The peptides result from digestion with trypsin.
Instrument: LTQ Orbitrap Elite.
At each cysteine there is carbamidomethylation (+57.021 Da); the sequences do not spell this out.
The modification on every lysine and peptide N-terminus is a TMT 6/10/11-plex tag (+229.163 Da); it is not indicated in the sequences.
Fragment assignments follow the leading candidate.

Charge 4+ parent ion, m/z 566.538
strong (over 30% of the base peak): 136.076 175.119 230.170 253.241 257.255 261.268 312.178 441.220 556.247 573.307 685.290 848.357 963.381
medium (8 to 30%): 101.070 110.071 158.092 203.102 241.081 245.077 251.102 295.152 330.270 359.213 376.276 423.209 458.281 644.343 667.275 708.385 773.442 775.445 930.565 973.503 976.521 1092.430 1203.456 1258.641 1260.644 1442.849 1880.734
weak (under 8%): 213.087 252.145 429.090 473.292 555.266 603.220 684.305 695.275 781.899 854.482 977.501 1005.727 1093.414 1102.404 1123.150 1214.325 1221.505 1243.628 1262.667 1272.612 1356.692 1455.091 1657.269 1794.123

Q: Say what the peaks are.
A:
imm. Q 101.070
imm. H 110.071
imm. Y 136.076
y1-NH3 158.092
y1 175.119
cleaved tag 230.170
internal ED 245.077
y2-NH3 295.152
y2 312.178
b1 359.213
y3-H2O 423.209
y3 441.220
b2 458.281
internal DK 473.292
y4 556.247
b3 573.307
y5 685.290
y6 848.357
b4 930.565
y7 963.381
y8 1092.430
y9-NH3 1203.456

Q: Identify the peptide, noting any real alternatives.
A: EVDKIQEDYEN[Deamidated]EHR
Reliability: 99%

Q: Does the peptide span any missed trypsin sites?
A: 1 (after K4).